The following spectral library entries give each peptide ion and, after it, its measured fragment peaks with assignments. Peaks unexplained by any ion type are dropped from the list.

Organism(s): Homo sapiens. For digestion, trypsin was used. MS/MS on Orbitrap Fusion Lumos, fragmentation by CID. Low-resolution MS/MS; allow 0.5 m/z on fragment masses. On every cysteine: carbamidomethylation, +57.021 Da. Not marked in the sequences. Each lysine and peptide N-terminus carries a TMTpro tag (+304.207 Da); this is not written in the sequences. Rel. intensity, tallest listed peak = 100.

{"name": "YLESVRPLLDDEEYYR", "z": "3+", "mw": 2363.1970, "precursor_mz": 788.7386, "mzs": [468.14,501.13,526.92,630.25,631.10,710.29,711.30,746.08,759.18,760.27,779.34,803.89,828.13,874.27,875.25,932.71,1014.21,1096.04,1312.48,1450.59,1451.67], "intensities": [7,18,32,17,6,33,9,100,49,19,8,40,67,48,19,47,39,34,15,7,9], "label": ["b1+","y3+","b6++","y4+","y4+ 13C","b3+","b3+ 13C","b10++","y5+","y5+ 13C","b4-H2O+","b11++","y13++","y6+","y6+ 13C","b13++","b14++","b15++","y10+","y11-H2O+","y11-NH3+"]}
Match probability: 0.99